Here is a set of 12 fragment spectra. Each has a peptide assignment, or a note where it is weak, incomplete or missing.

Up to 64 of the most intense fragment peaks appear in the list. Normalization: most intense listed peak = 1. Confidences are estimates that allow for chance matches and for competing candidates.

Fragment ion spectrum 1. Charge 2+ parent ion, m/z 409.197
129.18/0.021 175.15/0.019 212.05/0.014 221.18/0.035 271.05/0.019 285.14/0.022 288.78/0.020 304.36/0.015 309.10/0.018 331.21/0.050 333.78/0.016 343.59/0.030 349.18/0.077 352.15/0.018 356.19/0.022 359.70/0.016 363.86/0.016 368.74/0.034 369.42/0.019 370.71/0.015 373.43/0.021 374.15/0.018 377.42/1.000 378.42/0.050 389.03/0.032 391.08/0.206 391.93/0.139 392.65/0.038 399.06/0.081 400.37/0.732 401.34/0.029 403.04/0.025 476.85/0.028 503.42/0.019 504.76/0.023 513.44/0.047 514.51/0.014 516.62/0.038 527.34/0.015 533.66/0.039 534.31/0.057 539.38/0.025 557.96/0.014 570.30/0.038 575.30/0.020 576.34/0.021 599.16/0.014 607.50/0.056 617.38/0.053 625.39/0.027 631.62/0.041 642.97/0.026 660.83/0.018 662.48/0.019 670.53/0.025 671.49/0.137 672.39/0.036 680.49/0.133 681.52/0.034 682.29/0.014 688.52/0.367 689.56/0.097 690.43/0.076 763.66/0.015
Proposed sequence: no peptide assigned

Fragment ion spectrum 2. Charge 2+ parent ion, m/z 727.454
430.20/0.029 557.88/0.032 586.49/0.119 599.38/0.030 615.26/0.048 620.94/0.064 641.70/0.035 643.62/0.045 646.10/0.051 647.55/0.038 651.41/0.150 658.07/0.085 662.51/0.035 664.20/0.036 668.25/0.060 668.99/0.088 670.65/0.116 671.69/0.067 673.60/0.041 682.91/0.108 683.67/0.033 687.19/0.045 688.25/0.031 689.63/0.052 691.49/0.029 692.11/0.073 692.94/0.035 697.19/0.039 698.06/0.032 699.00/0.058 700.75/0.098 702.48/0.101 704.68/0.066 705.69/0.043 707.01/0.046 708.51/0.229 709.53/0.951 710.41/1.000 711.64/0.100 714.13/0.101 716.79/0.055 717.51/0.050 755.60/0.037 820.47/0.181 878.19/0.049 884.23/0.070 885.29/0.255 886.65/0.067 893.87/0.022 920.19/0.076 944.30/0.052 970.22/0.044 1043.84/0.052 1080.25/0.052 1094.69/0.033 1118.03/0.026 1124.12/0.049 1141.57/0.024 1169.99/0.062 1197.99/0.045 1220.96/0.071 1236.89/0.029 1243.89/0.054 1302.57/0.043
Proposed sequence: unidentified

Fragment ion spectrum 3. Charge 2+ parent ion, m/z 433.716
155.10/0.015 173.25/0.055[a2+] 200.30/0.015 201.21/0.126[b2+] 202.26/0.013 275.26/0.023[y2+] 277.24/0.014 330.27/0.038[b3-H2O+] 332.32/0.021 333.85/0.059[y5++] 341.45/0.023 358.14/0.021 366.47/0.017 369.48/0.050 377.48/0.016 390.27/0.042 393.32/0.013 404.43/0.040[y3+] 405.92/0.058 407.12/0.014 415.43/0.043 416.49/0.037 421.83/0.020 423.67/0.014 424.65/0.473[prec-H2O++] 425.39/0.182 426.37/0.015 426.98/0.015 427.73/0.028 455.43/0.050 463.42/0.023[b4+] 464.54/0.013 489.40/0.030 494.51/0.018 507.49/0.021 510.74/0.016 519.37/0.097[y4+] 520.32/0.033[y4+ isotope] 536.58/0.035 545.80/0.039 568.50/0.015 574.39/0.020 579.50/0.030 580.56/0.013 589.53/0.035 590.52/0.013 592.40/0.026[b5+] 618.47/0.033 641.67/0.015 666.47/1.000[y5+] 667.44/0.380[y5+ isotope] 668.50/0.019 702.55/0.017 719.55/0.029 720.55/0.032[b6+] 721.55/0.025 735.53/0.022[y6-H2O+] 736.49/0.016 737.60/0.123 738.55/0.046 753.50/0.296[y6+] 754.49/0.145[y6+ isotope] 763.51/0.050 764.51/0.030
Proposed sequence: LSFDEQK 0.90
Backbone bonds with an ion: 6 of 6; Order taken from the database: none

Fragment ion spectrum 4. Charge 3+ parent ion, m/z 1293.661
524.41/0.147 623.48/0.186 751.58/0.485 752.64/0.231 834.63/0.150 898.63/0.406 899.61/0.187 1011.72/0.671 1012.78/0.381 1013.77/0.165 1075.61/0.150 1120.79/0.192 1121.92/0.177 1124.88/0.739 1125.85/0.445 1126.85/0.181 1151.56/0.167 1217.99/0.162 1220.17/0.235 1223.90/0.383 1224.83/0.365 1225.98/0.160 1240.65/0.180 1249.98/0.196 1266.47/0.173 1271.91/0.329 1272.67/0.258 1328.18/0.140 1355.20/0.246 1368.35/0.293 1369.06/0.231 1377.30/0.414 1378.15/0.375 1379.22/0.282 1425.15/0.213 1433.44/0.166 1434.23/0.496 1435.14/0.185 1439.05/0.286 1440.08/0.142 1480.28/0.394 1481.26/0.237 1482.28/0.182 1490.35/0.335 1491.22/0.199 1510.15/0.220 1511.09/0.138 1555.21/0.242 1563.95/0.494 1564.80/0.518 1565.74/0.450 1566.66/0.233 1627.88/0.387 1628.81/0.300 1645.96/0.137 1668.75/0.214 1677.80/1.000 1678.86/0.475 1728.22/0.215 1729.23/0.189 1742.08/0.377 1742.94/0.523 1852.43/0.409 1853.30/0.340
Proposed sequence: not identified

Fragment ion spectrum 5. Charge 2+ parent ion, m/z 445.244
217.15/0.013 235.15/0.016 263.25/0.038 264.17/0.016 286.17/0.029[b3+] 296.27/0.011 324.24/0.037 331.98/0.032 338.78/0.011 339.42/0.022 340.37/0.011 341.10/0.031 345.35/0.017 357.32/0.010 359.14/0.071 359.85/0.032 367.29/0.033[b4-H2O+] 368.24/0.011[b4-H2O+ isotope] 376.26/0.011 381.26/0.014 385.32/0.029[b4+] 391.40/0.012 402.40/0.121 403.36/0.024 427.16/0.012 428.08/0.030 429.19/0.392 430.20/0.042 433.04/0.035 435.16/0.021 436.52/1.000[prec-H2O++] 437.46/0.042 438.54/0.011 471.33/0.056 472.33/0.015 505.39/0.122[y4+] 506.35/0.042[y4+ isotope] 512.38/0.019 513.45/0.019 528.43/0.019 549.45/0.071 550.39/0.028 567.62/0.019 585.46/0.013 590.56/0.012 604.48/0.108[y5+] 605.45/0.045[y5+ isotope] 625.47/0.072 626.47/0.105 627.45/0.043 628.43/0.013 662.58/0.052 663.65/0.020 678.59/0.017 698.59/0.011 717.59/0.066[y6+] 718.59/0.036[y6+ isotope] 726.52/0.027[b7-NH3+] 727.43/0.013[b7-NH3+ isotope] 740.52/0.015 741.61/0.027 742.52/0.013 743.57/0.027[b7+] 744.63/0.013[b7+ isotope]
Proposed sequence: GDLVNMLK 0.65

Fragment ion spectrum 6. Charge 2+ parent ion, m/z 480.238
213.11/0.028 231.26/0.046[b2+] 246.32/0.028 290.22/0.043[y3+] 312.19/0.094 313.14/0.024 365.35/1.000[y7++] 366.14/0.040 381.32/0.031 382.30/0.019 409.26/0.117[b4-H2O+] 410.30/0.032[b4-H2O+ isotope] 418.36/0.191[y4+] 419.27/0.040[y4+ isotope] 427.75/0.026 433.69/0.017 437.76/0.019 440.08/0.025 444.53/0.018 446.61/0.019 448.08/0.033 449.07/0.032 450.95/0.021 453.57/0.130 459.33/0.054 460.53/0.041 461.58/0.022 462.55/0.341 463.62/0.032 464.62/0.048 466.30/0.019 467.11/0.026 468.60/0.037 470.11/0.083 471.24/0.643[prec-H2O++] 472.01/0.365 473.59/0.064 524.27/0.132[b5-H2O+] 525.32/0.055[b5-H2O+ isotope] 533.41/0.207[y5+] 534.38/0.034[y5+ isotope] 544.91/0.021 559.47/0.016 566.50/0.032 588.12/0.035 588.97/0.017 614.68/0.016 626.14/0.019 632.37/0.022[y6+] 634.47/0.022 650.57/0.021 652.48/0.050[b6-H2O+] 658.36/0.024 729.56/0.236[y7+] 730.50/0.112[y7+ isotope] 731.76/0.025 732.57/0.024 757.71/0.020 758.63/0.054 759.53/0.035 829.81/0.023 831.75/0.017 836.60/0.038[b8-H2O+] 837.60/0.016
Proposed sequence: ETPVDKPSS 0.95
Backbone bonds with an ion: 5 of 8; Order taken from the database: E1-T2, P7-S9

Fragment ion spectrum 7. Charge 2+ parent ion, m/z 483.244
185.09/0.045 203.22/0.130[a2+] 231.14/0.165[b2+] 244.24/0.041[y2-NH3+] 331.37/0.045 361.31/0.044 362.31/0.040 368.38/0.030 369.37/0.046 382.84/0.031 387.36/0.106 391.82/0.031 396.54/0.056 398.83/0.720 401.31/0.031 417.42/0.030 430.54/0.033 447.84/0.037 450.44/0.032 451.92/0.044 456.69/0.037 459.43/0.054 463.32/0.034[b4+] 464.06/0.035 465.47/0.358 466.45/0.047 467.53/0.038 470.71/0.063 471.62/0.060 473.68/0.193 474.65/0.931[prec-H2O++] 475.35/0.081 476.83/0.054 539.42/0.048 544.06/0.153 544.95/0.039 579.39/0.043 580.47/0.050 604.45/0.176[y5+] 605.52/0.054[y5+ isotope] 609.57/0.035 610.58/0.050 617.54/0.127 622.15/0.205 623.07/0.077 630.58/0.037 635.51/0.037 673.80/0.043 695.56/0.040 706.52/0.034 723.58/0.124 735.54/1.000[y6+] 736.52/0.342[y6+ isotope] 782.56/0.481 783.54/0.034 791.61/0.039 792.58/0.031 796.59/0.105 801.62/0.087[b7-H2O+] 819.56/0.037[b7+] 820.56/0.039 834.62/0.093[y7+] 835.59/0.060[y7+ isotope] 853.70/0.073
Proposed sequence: MVMTELNK 0.35

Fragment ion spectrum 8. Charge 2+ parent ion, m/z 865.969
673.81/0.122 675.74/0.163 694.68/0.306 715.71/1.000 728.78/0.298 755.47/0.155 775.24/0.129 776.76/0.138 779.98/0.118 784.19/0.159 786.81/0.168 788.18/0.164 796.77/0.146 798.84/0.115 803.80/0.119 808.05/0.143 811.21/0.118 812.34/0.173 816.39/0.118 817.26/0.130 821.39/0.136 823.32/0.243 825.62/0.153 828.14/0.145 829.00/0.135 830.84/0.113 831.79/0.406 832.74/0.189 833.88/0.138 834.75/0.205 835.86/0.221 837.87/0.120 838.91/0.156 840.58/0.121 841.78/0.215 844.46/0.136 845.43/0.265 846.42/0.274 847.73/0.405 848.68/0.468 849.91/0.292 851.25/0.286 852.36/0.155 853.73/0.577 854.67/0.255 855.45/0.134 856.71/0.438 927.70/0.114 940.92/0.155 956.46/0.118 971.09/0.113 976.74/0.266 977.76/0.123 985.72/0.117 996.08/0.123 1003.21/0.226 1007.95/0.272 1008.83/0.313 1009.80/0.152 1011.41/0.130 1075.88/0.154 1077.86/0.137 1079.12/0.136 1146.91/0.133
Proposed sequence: none found

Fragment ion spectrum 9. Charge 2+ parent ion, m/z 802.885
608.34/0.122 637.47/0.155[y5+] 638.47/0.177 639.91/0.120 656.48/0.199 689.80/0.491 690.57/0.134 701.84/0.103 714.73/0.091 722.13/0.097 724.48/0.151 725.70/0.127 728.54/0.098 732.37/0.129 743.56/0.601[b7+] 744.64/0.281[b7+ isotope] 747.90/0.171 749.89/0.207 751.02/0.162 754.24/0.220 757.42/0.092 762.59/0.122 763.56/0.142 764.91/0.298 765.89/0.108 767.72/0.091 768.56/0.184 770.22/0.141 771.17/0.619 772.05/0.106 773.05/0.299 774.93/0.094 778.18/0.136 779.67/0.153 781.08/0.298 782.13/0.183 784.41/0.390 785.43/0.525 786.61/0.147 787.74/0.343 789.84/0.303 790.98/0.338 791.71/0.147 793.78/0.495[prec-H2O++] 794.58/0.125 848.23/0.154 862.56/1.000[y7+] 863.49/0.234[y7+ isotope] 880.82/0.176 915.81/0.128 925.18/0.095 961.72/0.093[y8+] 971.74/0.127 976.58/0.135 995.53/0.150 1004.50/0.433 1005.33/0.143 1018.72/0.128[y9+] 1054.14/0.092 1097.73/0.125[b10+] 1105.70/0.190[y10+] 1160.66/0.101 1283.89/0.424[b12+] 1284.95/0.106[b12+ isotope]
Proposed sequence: LKEESGVPQEADM[Oxidation]R 0.70

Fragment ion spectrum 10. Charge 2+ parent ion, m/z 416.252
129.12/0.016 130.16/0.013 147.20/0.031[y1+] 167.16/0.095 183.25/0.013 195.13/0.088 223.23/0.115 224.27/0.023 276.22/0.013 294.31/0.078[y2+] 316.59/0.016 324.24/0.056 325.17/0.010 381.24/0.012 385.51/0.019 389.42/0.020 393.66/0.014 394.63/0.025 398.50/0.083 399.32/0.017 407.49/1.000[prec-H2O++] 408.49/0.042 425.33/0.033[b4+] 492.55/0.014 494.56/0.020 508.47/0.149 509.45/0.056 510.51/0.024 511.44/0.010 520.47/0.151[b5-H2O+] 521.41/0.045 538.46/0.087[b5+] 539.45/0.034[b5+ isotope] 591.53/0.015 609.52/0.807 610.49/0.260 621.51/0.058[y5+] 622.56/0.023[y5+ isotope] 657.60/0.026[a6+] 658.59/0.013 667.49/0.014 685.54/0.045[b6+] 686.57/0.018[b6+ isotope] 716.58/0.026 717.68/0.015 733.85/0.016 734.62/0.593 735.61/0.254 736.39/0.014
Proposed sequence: IPVDLFK 0.55

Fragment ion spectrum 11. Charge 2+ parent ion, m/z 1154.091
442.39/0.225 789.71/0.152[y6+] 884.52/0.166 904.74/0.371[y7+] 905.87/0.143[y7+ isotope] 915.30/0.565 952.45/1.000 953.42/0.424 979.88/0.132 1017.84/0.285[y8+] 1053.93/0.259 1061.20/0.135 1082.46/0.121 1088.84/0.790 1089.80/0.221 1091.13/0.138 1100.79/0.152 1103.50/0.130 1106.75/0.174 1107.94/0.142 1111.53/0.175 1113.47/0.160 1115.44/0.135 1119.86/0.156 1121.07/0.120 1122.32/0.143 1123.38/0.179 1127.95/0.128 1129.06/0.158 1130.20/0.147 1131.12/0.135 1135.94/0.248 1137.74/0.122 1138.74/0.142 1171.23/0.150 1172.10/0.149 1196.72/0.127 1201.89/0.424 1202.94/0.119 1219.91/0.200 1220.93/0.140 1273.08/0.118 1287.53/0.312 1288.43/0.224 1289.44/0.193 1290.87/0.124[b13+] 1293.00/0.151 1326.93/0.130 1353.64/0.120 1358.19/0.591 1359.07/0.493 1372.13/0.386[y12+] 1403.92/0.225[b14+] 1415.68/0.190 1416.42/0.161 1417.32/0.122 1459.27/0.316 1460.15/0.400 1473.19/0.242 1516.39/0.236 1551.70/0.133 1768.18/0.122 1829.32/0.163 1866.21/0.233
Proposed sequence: VLGGEHQSKAGPELDSLERER 0.45

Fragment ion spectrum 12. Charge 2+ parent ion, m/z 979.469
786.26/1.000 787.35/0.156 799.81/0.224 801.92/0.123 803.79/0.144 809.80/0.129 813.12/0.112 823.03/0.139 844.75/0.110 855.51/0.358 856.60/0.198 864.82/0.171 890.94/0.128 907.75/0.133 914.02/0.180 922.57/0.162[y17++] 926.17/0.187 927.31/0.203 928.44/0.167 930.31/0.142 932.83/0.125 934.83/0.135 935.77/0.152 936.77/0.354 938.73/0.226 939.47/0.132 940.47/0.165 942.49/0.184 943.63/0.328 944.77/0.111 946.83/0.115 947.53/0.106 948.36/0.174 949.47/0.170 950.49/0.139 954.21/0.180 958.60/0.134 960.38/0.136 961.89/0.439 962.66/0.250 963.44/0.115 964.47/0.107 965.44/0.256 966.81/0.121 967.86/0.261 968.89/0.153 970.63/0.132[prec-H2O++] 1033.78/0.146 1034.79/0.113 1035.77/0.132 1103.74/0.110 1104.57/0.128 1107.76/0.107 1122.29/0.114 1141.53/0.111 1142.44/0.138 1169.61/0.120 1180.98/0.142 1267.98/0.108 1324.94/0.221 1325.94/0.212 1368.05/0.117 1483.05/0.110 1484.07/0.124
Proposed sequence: NM[Oxidation]LTSAGSFTETELGEVR 0.40

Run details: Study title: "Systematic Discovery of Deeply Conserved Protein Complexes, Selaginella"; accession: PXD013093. The biological source of the sample is Selaginella moellendorffii. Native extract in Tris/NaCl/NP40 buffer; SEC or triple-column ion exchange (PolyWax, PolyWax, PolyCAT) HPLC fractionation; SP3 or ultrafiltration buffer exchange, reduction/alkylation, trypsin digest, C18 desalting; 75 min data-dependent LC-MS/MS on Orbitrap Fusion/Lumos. The proteins had been digested by trypsin. Data were collected on Orbitrap Fusion Lumos. Fragment m/z values are accurate only to about 0.5.